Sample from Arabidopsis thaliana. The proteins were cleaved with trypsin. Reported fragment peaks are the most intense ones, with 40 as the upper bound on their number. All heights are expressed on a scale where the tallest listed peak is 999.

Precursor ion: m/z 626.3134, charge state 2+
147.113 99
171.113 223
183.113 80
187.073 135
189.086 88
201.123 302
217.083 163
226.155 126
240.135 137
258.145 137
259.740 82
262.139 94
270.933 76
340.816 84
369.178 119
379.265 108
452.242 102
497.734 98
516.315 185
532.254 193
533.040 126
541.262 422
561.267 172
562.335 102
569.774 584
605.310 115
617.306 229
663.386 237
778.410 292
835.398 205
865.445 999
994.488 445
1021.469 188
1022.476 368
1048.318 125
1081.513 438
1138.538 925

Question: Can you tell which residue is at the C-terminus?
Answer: K, that is, lysine.

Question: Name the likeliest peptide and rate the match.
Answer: LGSESDFSGPKK
Probability correct: 99%
Other candidates: none in contention

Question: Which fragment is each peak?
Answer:
147.11  y1
171.11  b2
189.09  int SE-28
217.08  int SE
226.16  int PK
240.14  b3-18
258.15  b3
369.18  b4-18
516.32  y5
532.25  y10-18^2
541.26  y10^2
569.77  y11^2
617.31  prec-18^2
663.39  y6
778.41  y7
865.45  y8
994.49  y9
1081.51  y10
1138.54  y11

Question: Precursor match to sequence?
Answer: The mass error is -1.6 ppm, as the calculated m/z is 626.3144.